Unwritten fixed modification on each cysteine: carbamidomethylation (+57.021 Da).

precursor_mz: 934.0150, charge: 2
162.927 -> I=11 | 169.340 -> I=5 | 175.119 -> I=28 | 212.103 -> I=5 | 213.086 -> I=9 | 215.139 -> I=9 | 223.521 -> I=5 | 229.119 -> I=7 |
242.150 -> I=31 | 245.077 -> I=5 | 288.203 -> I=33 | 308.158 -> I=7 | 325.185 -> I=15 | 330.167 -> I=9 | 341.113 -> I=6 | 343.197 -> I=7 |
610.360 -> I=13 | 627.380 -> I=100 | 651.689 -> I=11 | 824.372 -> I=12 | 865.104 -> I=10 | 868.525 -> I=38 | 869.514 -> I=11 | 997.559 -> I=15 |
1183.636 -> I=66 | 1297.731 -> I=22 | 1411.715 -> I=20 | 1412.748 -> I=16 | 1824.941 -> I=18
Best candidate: IQTLDLGEEGAIPLEIR
Estimated confidence: high
Mods: none | Chemical formula: C82H139N21O28 | Calculated monoisotopic mass: 1866.0098 Da | Mass error: +3.0 ppm | Bonds covered: 8 of 16 | Stretches of unproven order: I1-Q2, L4-L6, G7-E8, G10-I12, P13-E15
Assignments: 175.119 is y1, 215.139 is TL internal, 229.119 is LD internal, 242.150 is b2, 288.203 is y2, 325.185 is b3-H2O, 330.167 is TLD internal, 343.197 is b3, 610.360 is y5-NH3, 627.380 is y5, 868.525 is y8, 997.559 is y9, 1183.636 is y11

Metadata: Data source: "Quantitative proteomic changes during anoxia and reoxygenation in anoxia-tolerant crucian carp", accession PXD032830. The study asks how the proteome of the anoxia-tolerant crucian carp responds to anoxia and reoxygenation. Brain, heart and liver from fish kept in normoxia, five days of anoxia, or five days of anoxia plus one day of reoxygenation (six fish per group) were analysed by label-free proteomics. Conditions of this sample: organism: Carassius carassius. The digesting enzyme was trypsin. Spectra from Q Exactive.